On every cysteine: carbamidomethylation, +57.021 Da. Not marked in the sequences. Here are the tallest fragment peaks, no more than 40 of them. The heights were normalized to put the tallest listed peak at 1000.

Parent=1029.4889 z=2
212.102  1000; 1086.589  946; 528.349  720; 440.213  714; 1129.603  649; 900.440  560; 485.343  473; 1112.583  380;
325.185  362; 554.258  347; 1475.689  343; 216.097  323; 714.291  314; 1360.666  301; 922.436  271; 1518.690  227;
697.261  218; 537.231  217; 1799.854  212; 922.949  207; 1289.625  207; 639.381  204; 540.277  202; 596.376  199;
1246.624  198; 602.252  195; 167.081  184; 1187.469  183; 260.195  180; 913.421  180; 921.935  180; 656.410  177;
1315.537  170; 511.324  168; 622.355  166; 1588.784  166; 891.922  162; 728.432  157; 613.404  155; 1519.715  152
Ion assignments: none made
Rank 1: no confident match
Observed mass: 2056.963 Da

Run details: The sample under study is from Homo sapiens. Sample conditions: material: saliva. Proteins were cut into peptides with trypsin. Instrument = Q Exactive; fragmentation = HCD.